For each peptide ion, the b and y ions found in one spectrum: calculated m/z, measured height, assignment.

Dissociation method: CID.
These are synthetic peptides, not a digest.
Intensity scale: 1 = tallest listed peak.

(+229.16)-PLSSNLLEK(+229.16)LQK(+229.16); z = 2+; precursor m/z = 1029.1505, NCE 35
376.276 : 0.28 (y1)
440.307 : 0.17 (b2)
504.334 : 0.27 (y2)
527.339 : 0.17 (b3)
608.905 : 0.04 (y6^2)
614.371 : 0.10 (b4)
617.418 : 0.24 (y3)
665.447 : 0.06 (y7^2)
720.945 : 0.21 (b9^2)
722.469 : 0.07 (y8^2)
728.414 : 0.33 (b5)
765.985 : 0.06 (y9^2)
777.487 : 0.22 (b10^2)
809.501 : 0.15 (y10^2)
841.498 : 1.00 (b6)
866.043 : 0.02 (y11^2)
954.582 : 0.48 (b7)
974.676 : 0.80 (y4)
1083.625 : 0.56 (b8)
1103.719 : 0.42 (y5)
1216.803 : 0.43 (y6)
1329.887 : 0.19 (y7)
1440.883 : 0.38 (b9)
1443.930 : 0.20 (y8)
1530.962 : 0.29 (y9)
1553.967 : 0.31 (b10)
1617.994 : 0.39 (y10)
1682.025 : 0.40 (b11)
1731.078 : 0.06 (y11)

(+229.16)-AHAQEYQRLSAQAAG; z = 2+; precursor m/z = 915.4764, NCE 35
301.207 : 0.18 (b1)
346.172 : 0.04 (y4)
438.266 : 0.27 (b2)
451.246 : 0.01 (y9^2)
504.241 : 0.03 (y6)
509.303 : 0.25 (b3)
529.267 : 0.07 (b7^2)
597.299 : 0.05 (y11^2)
607.317 : 0.23 (b8^2)
617.325 : 0.06 (y7)
637.362 : 0.20 (b4)
661.328 : 0.03 (y12^2)
663.859 : 0.10 (b9^2)
696.847 : 0.05 (y13^2)
707.375 : 0.13 (b10^2)
742.894 : 0.47 (b11^2)
765.376 : 0.34 (y14^2)
766.405 : 0.44 (b5)
773.426 : 0.20 (y8)
806.923 : 1.00 (b12^2)
842.442 : 0.72 (b13^2)
877.960 : 0.90 (b14^2)
929.468 : 0.12 (b6)
1057.526 : 0.12 (b7)
1064.548 : 0.47 (y10)
1193.591 : 0.27 (y11)
1213.628 : 0.17 (b8)
1321.650 : 0.38 (y12)
1326.712 : 0.05 (b9)
1392.687 : 0.42 (y13)
1413.744 : 0.03 (b10)
1484.781 : 0.06 (b11)
1529.745 : 0.36 (y14)

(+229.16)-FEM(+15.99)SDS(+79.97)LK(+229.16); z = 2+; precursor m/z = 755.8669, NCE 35
376.276 : 0.67 (y1)
377.239 : 0.18 (b1)
386.196 : 0.03 (y4^2)
489.360 : 1.00 (y2)
503.230 : 0.17 (y6^2)
506.281 : 0.37 (b2)
567.751 : 0.52 (y7^2)
653.317 : 0.26 (b3)
656.358 : 0.71 (y3)
740.349 : 0.26 (b4)
771.385 : 0.01 (y4)
855.376 : 0.85 (b5)
858.417 : 0.07 (y5)
1005.453 : 0.10 (y6)
1022.374 : 0.04 (b6)
1134.495 : 0.05 (y7)
1135.458 : 0.05 (b7)

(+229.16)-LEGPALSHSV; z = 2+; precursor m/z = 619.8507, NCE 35
342.177 : 0.13 (y3)
343.254 : 0.07 (b1)
355.695 : 0.03 (y7^2)
429.209 : 0.16 (y4)
448.727 : 0.03 (y9^2)
472.297 : 0.11 (b2)
517.795 : 0.59 (b8^2)
529.318 : 0.07 (b3)
542.293 : 0.10 (y5)
561.311 : 1.00 (b9^2)
613.330 : 0.15 (y6)
626.371 : 0.04 (b4)
697.408 : 0.21 (b5)
710.383 : 0.07 (y7)
767.405 : 0.06 (y8)
810.492 : 0.48 (b6)
896.447 : 0.04 (y9)
897.524 : 0.66 (b7)
1034.583 : 0.02 (b8)

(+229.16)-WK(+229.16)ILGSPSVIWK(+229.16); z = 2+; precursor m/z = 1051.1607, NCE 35
376.276 : 0.56 (y1)
416.250 : 0.12 (b1)
479.800 : 0.02 (y6^2)
523.316 : 0.02 (y7^2)
562.355 : 0.88 (y2)
572.368 : 0.06 (b6^2)
620.895 : 0.05 (b7^2)
664.411 : 0.26 (b8^2)
664.911 : 0.03 (y10^2)
675.439 : 0.65 (y3)
713.945 : 0.39 (b9^2)
770.487 : 0.44 (b10^2)
773.507 : 0.70 (b2)
774.508 : 0.35 (y4)
843.540 : 0.36 (y11^2)
861.540 : 0.17 (y5)
863.526 : 0.20 (b11^2)
886.591 : 0.80 (b3)
958.592 : 1.00 (y6)
999.676 : 0.74 (b4)
1045.624 : 0.05 (y7)
1056.697 : 0.21 (b5)
1102.646 : 0.98 (y8)
1143.729 : 0.97 (b6)
1215.730 : 0.52 (y9)
1327.814 : 0.15 (b8)
1328.814 : 0.53 (y10)
1426.882 : 0.38 (b9)
1539.966 : 0.85 (b10)
1686.072 : 0.17 (y11)
1726.046 : 0.39 (b11)

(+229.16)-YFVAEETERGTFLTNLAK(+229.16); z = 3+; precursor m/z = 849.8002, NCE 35
376.276 : 0.53 (y1)
388.247 : 0.04 (y5^2)
393.234 : 0.45 (b1)
447.313 : 0.58 (y2)
540.302 : 0.57 (b2)
560.397 : 0.38 (y3)
597.358 : 0.02 (y9^2)
639.370 : 0.53 (b3)
674.440 : 0.45 (y4)
675.409 : 0.79 (y10^2)
677.846 : 0.36 (b9^2)
706.356 : 0.09 (b10^2)
710.407 : 0.38 (b4)
739.930 : 0.17 (y11^2)
756.880 : 0.17 (b11^2)
775.488 : 0.62 (y5)
790.454 : 0.62 (y12^2)
830.414 : 0.36 (b12^2)
839.450 : 0.53 (b5)
854.975 : 0.47 (y13^2)
886.956 : 0.40 (b13^2)
888.572 : 0.42 (y6)
919.497 : 0.42 (y14^2)
937.480 : 0.28 (b14^2)
955.015 : 1.00 (y15^2)
968.493 : 0.57 (b6)
994.502 : 0.72 (b15^2)
1004.549 : 0.81 (y16^2)
1035.640 : 0.21 (y7)
1051.044 : 0.75 (b16^2)
1069.540 : 0.32 (b7)
1078.083 : 0.94 (y17^2)
1086.562 : 0.62 (b17^2)
1136.688 : 0.08 (y8)
1193.709 : 0.36 (y9)
1198.583 : 0.38 (b8)
1349.810 : 0.04 (y10)
1354.684 : 0.04 (b9)
1478.853 : 0.04 (y11)
1512.753 : 0.04 (b11)
1579.901 : 0.02 (y12)
1659.822 : 0.02 (b12)
1772.906 : 0.06 (b13)
1987.996 : 0.02 (b15)

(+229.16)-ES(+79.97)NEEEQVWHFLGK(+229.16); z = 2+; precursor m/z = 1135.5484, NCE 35
359.213 : 0.01 (b1)
376.276 : 0.06 (y1)
433.297 : 0.03 (y2)
546.381 : 0.03 (y3)
558.332 : 0.02 (y7^2)
693.450 : 0.04 (y4)
769.297 : 0.01 (b4)
815.925 : 0.29 (y11^2)
830.509 : 0.07 (y5)
862.861 : 0.02 (b11^2)
898.339 : 0.08 (b5)
919.403 : 0.01 (b12^2)
947.914 : 1.00 (b13^2)
956.446 : 0.02 (y13^2)
1016.588 : 0.06 (y6)
1027.382 : 0.05 (b6)
1115.656 : 0.02 (y7)
1155.440 : 0.01 (b7)
1243.715 : 0.02 (y8)
1254.509 : 0.03 (b8)
1372.757 : 0.02 (y9)
1440.588 : 0.02 (b9)
1501.800 : 0.02 (y10)
1577.647 : 0.01 (b10)
1837.800 : 0.01 (b12)

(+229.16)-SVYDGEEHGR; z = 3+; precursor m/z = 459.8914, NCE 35
175.119 : 0.05 (y1)
185.103 : 0.10 (y3^2)
232.140 : 0.20 (y2)
249.625 : 0.11 (y4^2)
314.146 : 0.03 (y5^2)
317.202 : 0.02 (b1)
342.657 : 1.00 (y6^2)
369.199 : 0.38 (y3)
400.170 : 0.13 (y7^2)
416.271 : 0.37 (b2)
481.702 : 0.03 (y8^2)
498.242 : 0.35 (y4)
531.236 : 0.01 (y9^2)
573.767 : 0.13 (b8^2)
579.334 : 0.25 (b3)
602.278 : 0.04 (b9^2)
627.284 : 0.06 (y5)
684.306 : 0.12 (y6)
694.361 : 0.67 (b4)
751.382 : 0.16 (b5)
799.333 : 0.06 (y7)
880.425 : 0.12 (b6)
1009.468 : 0.05 (b7)